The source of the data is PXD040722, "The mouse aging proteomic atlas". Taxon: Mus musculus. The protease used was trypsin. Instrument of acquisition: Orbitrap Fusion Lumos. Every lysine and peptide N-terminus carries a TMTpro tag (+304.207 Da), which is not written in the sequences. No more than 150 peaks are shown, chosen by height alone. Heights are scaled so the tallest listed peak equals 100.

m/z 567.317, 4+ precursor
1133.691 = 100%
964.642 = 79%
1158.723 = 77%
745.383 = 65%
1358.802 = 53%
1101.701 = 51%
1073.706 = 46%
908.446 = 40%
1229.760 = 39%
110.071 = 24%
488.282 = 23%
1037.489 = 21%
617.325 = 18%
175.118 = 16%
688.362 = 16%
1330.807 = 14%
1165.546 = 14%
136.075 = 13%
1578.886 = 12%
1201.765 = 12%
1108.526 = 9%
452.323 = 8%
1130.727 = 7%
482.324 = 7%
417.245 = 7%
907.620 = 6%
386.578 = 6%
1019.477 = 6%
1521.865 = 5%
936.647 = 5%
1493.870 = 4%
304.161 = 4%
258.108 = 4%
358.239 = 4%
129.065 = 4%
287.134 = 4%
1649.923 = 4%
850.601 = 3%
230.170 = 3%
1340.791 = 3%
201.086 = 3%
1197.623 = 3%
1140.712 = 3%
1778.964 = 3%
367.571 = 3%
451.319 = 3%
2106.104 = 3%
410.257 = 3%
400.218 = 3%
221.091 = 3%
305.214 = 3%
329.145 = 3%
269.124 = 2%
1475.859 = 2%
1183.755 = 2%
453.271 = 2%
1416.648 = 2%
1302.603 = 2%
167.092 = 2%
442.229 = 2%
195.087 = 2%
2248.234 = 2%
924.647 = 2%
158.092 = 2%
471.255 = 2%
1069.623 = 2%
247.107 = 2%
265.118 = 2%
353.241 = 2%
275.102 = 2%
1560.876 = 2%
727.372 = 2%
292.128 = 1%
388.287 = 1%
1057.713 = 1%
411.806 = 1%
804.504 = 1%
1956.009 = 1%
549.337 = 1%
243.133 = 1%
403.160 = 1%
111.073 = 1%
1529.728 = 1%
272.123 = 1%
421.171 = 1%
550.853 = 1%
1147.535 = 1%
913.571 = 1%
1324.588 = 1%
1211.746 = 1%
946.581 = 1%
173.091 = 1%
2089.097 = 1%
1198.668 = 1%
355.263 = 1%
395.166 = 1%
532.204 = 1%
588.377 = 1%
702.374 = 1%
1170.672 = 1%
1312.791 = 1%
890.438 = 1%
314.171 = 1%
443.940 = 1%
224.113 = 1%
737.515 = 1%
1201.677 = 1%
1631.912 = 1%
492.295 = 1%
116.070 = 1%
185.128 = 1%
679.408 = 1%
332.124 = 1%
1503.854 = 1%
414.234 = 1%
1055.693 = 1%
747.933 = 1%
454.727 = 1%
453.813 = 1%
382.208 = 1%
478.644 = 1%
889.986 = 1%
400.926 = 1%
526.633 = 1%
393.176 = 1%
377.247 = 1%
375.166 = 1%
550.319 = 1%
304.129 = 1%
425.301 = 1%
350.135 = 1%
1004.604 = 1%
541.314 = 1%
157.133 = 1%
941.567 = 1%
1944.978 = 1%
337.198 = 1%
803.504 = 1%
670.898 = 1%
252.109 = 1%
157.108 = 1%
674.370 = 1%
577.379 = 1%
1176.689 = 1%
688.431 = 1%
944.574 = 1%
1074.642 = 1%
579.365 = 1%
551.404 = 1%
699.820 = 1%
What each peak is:
| m/z | ion |
|---|---|
| 110.071 | imm(H) |
| 111.073 | imm(H) isotope |
| 129.065 | int(GA) |
| 136.075 | imm(Y) |
| 157.108 | y1-H2O |
| 157.133 | int(AL-CO) |
| 158.092 | y1-NH3 |
| 167.092 | int(GH-CO) |
| 173.091 | int(AE-CO) |
| 175.118 | y1 |
| 185.128 | int(AL) |
| 195.087 | int(GH) |
| 201.086 | int(AE) |
| 221.091 | int(YG) |
| 243.133 | int(LE) |
| 252.109 | int(GGH) |
| 258.108 | int(GAE) |
| 272.123 | int(AEA) |
| 287.134 | y2-NH3 |
| 292.128 | int(YGA) |
| 304.161 | y2 |
| 305.214 | whole tag |
| 314.171 | int(EAL) |
| 329.145 | int(GAEA) |
| 332.124 | int(EYG-H2O) |
| 350.135 | int(EYG) |
| 395.166 | int(HGAE) |
| 400.218 | y3-NH3 |
| 417.245 | y3 |
| 421.171 | int(GAEY) |
| 454.727 | y8^2+ |
| 471.255 | y4-NH3 |
| 488.282 | y4 |
| 617.325 | y5 |
| 670.898 | b8-H2O^2+ |
| 688.362 | y6 |
| 699.820 | y14-H2O^2+ |
| 727.372 | y7-H2O |
| 737.515 | b1 |
| 745.383 | y7 |
| 850.601 | b2 |
| 889.986 | b12^2+ |
| 890.438 | y8-H2O |
| 907.620 | b3 |
| 908.446 | y8 |
| 936.647 | a4 |
| 964.642 | b4 |
| 1019.477 | y9-H2O |
| 1037.489 | y9 |
| 1073.706 | a5 |
| 1101.701 | b5 |
| 1108.526 | y10 |
| 1130.727 | a6 |
| 1140.712 | b6-H2O |
| 1147.535 | y11-H2O |
| 1158.723 | b6 |
| 1165.546 | y11 |
| 1201.765 | a7 |
| 1211.746 | b7-H2O |
| 1229.760 | b7 |
| 1302.603 | y12 |
| 1330.807 | a8 |
| 1340.791 | b8-H2O |
| 1358.802 | b8 |
| 1416.648 | y14 |
| 1493.870 | a9 |
| 1503.854 | b9-H2O |
| 1521.865 | b9 |
| 1529.728 | y15 |
| 1560.876 | b10-H2O |
| 1578.886 | b10 |
| 1631.912 | b11-H2O |
| 1649.923 | b11 |
| 1778.964 | b12 |
Top candidate: KIGGHGAEYGAEALER (99%)
Modified residues: only the fixed ones | Bonds covered: 15 of 15 | Observed mass: 2265.239 Da